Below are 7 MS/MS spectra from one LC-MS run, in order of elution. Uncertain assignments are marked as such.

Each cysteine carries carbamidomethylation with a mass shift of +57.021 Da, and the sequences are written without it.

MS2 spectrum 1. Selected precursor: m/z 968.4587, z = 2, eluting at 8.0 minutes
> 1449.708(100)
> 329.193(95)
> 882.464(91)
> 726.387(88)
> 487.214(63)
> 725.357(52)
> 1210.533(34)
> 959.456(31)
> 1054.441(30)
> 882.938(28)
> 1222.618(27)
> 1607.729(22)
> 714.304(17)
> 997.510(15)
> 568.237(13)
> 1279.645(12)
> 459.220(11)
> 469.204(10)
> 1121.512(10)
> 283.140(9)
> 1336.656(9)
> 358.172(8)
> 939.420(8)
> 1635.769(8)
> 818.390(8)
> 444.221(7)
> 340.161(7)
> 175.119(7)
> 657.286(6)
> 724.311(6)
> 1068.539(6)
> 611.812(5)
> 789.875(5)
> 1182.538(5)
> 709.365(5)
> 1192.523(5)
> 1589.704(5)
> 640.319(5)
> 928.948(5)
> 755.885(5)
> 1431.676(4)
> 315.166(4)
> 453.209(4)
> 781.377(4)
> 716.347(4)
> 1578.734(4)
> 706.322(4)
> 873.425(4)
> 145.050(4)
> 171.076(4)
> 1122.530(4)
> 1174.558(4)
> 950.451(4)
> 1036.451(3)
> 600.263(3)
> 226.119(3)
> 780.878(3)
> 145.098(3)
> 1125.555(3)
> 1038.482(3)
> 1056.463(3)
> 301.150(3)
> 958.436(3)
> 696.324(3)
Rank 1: GDKGEP[Oxidation]GGPGADGVPGKDGPR
Conf.: 0.90
Precursor mass error: -2.8 ppm
Intensity explained: 79%
Cleavages seen: 14 of 20
Measured neutral mass: 1934.903 Da
Order taken from the database: G1-K3, G13-V14, P15-K17, G19-P20
Labelled peaks:
175.12,y1 +R
329.19,y3 +GP
444.22,y4 +D
726.39,y7 +PGK
997.51,y10 +DGV
1068.54,y11 +A
1125.56,y12 +G
1222.62,y13 +P
611.81,y13++
1279.65,y14 +G
640.32,y14++
1336.66,y15 +G
1449.71,y16 +P[Oxidation]
725.36,y16++
1578.73,y17 +E
789.88,y17++
1635.77,y18 +G
818.39,y18++
301.15,b3 +GDK
358.17,b4 +G
487.21,b5 +E
600.26,b6 +P[Oxidation]
657.29,b7 +G
714.30,b8 +G
939.42,b11 +PGA
1054.44,b12 +D
1210.53,b14 +GV
1607.73,b18
709.37,y7-NH3
716.35,y16-H2O++
780.88,y17-H2O++
873.43,y19-H2O++
283.14,b3-H2O
340.16,b4-H2O
469.20,b5-H2O
1192.52,b14-H2O
1589.70,b18-H2O
459.22,a5
1182.54,a14
959.46,p-H2O++
171.08,int(P[Oxidation]G)
226.12,int(PGA)
315.17,int(KGE)
453.21,int(P[Oxidation]GGPGA)
781.38,y17-H2O++ iso1

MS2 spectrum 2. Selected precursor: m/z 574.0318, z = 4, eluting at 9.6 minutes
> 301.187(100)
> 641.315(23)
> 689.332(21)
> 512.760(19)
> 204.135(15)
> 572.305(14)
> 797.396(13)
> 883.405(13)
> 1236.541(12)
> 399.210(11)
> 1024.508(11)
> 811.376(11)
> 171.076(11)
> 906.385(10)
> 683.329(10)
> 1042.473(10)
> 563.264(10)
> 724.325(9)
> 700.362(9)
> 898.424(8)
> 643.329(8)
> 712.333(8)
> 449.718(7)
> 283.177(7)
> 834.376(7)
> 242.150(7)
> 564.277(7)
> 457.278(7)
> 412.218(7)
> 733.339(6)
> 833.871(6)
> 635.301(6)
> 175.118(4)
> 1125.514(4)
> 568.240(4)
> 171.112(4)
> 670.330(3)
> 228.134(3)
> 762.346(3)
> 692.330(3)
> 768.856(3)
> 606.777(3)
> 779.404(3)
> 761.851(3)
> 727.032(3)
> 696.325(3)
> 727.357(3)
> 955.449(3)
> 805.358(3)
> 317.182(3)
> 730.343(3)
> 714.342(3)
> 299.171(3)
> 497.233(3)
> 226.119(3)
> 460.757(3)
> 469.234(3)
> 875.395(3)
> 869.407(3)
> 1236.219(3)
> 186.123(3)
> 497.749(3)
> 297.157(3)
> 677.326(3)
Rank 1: GGLGSP[Oxidation]GP[Oxidation]KGDKGEP[Oxidation]GGPGADGVPGK
Conf.: 0.70
Measured neutral mass: 2292.098 Da
Labelled peaks:
204.14,y2 +GK
301.19,y3 +P
457.28,y5 +GV
572.31,y6 +D
700.36,y8 +GA
399.21,y9++ +P
1024.51,y12 +P[Oxidation]GG
512.76,y12++
727.36,y16++
641.32,y21+++
670.33,y22+++ +S
689.33,y23+++ +G
727.03,y24+++ +L
228.13,b3 +GGL
955.45,b11
635.30,b14++ +KGE
186.12,y2-H2O
283.18,y3-H2O
683.33,y8-NH3
779.40,y9-H2O
171.08,int(P[Oxidation]G)
171.11,int(GL)
226.12,int(PGA)
242.15,int(P[Oxidation]K)
299.17,int(GP[Oxidation]K)
412.22,int(P[Oxidation]GP[Oxidation]K)
497.23,int(PGADGV)

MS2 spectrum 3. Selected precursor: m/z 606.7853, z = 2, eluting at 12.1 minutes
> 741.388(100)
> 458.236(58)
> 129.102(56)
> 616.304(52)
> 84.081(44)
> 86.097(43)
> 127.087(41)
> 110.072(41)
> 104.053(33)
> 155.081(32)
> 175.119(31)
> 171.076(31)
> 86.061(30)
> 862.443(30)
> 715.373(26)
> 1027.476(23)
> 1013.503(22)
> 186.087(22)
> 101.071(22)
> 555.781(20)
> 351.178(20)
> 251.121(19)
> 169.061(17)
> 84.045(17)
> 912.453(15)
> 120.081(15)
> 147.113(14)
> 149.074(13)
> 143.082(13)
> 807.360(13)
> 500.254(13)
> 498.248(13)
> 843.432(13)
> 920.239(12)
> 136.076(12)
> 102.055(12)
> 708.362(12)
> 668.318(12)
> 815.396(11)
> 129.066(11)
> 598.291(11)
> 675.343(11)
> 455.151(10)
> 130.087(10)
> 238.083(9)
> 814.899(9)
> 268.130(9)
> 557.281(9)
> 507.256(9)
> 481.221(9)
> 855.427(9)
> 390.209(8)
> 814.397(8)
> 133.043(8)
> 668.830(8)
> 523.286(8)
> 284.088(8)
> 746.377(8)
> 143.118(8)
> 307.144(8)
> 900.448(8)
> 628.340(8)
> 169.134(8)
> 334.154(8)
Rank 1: GQDGNP[Oxidation]GLPGER
Conf.: 0.90
Precursor mass error: +2.4 ppm
Intensity explained: 32%
Cleavages seen: 7 of 11
Measured neutral mass: 1211.556 Da
Order taken from the database: G1-Q2, G7-L8, P9-E11
Labelled peaks:
175.12,y1 +R
458.24,y4 +PGE
628.34,y6 +GL
741.39,y7 +P[Oxidation]
855.43,y8 +N
912.45,y9 +G
1027.48,y10 +D
186.09,b2 +GQ
169.06,b2-NH3
284.09,b3-NH3
455.15,b5-NH3
84.05,E-H2O immonium
86.10,L/I immonium
101.07,Q immonium
102.06,E immonium

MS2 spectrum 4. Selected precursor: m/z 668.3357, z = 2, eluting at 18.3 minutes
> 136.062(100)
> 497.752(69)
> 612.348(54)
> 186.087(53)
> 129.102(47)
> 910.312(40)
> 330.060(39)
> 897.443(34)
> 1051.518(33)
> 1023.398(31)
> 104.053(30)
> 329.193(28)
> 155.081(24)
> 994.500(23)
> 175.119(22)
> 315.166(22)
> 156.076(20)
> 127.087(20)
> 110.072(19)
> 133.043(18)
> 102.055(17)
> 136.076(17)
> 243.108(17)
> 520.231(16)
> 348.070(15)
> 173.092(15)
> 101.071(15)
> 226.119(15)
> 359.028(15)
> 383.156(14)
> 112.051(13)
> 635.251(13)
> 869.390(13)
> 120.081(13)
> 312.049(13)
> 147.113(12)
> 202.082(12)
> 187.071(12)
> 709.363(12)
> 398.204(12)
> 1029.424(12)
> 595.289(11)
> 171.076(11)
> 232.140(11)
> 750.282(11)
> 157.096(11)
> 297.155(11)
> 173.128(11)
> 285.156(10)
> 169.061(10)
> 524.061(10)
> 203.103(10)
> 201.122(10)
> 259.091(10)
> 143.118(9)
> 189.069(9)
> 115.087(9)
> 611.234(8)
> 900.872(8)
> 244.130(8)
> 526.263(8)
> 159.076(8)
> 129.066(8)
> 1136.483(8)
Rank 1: GQVGPP[Oxidation]GDP[Oxidation]GLPGR
Conf.: 0.70
Measured neutral mass: 1334.657 Da
Labelled peaks:
175.12,y1 +R
232.14,y2 +G
329.19,y3 +P
612.35,y6 +P[Oxidation]GL
897.44,y9 +P[Oxidation]GD
994.50,y10 +P
497.75,y10++
1051.52,y11 +G
526.26,y11++
186.09,b2 +GQ
285.16,b3 +V
709.36,y7-H2O
169.06,b2-NH3
383.16,int(PP[Oxidation]GD)
101.07,Q immonium

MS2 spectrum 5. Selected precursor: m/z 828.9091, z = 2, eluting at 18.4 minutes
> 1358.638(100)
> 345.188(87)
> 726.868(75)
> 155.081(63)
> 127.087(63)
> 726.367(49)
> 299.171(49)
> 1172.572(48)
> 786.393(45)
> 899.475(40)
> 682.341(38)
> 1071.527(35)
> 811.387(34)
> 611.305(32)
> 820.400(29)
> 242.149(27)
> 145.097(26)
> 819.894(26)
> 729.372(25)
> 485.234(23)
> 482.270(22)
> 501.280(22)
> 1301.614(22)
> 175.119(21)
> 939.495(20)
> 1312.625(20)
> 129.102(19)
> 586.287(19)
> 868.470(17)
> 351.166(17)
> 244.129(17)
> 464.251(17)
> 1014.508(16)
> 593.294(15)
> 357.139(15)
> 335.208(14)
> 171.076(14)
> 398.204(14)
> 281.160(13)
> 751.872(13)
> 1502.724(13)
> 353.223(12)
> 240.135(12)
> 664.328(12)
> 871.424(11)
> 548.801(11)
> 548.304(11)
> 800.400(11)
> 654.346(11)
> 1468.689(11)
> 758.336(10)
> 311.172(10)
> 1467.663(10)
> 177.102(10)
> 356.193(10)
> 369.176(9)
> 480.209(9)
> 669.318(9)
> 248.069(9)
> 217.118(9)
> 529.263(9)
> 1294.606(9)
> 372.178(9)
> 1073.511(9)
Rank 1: GP[Oxidation]KGETGDLGPMGVP[Oxidation]GR
Conf.: 0.30
Measured neutral mass: 1655.804 Da
Labelled peaks:
175.12,y1 +R
345.19,y3 +P[Oxidation]G
501.28,y5 +GV
729.37,y7 +PM
786.39,y8 +G
899.48,y9 +L
1014.51,y10 +D
1071.53,y11 +G
1172.57,y12 +T
1301.61,y13 +E
1358.64,y14 +G
800.40,y16++ +P[Oxidation]K
171.08,b2 +GP[Oxidation]
299.17,b3 +K
356.19,b4 +G
485.23,b5 +E
586.29,b6 +T
758.34,b8 +GD
871.42,b9 +L
1312.63,b14
281.16,b3-H2O
1294.61,b14-H2O
819.89,p-H2O++
820.40,p-NH3++
127.09,int(GP-CO)
155.08,int(GP)
242.15,int(P[Oxidation]K)
529.26,int(P[Oxidation]KGET)

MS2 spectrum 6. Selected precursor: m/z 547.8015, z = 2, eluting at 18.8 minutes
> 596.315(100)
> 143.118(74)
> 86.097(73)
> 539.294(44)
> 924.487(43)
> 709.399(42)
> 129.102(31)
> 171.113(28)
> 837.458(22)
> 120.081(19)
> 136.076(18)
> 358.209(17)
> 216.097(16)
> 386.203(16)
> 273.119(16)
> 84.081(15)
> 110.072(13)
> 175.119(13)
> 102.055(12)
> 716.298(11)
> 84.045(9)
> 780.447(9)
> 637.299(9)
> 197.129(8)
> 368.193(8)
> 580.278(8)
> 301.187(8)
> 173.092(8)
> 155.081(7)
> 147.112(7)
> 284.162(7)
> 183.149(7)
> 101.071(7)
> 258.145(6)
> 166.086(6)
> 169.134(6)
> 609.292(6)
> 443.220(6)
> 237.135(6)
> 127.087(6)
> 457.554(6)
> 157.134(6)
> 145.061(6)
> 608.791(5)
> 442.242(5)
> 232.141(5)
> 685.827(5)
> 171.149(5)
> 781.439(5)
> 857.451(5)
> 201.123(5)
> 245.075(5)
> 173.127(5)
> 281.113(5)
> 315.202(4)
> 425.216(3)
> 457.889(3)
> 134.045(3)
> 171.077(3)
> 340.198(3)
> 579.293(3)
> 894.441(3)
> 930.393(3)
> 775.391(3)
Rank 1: GISGAIGPP[Oxidation]GPR
Conf.: 0.70
Measured neutral mass: 1093.588 Da
Labelled peaks:
175.12,y1 +R
442.24,y4 +P[Oxidation]GP
539.29,y5 +P
596.32,y6 +G
709.40,y7 +I
837.46,y9 +GA
924.49,y10 +S
171.11,b2 +GI
258.15,b3 +S
386.20,b5 +GA
425.22,y4-NH3
579.29,y6-NH3
368.19,b5-H2O
143.12,a2
358.21,a5
127.09,int(GP-CO)
145.06,int(SG)
155.08,int(GP)
171.08,int(P[Oxidation]G)
173.13,int(IS-CO)
201.12,int(IS)
216.10,int(SGA)
86.10,L/I immonium

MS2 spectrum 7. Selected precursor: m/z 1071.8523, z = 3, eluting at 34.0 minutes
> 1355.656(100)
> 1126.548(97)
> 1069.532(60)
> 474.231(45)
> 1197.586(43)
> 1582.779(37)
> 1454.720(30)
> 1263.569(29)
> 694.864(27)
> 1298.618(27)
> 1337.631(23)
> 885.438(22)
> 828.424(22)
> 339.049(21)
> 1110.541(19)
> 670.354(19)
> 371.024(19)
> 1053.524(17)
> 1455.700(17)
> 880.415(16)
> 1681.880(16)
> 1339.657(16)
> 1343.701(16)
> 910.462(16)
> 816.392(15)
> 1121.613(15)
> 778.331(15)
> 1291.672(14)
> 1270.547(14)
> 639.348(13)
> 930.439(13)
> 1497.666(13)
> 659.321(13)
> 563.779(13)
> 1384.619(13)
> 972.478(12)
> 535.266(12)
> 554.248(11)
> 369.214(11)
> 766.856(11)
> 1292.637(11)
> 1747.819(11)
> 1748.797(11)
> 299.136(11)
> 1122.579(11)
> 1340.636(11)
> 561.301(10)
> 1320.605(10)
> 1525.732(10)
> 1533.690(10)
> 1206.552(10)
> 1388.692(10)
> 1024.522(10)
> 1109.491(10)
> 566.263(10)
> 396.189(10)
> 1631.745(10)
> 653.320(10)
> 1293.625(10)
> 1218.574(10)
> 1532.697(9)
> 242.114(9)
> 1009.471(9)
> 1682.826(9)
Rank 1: GPSGPP[Oxidation]GPDGNKGEP[Oxidation]GVVGAVGTAGPSGPSGLP[Oxidation]GER
Conf.: 0.75
Measured neutral mass: 3212.535 Da
Labelled peaks:
474.23,y4
828.42,y8
885.44,y9 +G
972.48,y10 +S
1069.53,y11 +P
535.27,y11++
1126.55,y12 +G
563.78,y12++
1197.59,y13 +A
1298.62,y14 +T
1355.66,y15 +G
1454.72,y16 +V
1582.78,y18 +GA
1681.88,y19 +V
242.11,b3 +GPS
299.14,b4 +G
396.19,b5 +P
566.26,b7 +P[Oxidation]G
778.33,b9 +PD
1263.57,b14
1532.70,b17 +P[Oxidation]GV
766.86,b17++
1631.75,b18 +V
816.39,b18++
880.42,b20++ +GA
1455.70,b34++
1337.63,y15-H2O
910.46,y21-H2O++
369.21,int(P[Oxidation]GVV)
1533.69,b17 iso1

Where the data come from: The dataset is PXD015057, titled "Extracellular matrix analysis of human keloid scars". The sample derives from Homo sapiens. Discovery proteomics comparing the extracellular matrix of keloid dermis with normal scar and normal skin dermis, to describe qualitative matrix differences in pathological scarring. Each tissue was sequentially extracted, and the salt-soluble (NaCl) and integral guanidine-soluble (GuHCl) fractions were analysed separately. Experimental condition: material: dermis (de-epithelialized skin); extract: 0.5 M sodium chloride (loosely bound ECM fraction). The protein sample was treated with trypsin for digestion. The instrument was Q Exactive.